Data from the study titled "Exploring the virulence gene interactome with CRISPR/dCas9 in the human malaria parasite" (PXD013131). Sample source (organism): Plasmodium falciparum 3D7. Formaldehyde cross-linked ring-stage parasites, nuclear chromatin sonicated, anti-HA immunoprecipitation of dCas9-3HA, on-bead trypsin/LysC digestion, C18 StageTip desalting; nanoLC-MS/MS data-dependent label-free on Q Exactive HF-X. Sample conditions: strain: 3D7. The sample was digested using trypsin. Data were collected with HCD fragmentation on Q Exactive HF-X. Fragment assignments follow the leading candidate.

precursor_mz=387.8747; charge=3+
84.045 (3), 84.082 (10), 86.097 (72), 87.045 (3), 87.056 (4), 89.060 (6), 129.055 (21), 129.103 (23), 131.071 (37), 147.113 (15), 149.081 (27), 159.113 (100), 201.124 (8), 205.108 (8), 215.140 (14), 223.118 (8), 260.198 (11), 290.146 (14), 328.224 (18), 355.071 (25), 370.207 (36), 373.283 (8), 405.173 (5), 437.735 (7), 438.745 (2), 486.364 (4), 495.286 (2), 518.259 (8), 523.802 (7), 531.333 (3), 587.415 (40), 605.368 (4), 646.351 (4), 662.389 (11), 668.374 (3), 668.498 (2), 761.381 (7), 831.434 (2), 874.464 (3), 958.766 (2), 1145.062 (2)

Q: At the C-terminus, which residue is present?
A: The residue is arginine (R).

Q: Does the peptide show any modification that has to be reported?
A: Nope.

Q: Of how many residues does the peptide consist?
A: Peptide length = 10 residues.

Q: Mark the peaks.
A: 84.08 is Imm-K-NH3, 86.10 is Imm-L/I, 290.15 is y2+, 405.17 is y3+, 437.74 is y7++, 518.26 is y4+, 646.35 is y5+, 761.38 is y6+, 874.46 is y7+

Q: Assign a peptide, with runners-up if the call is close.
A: SSLLDKLDDR
Posterior probability: 0.98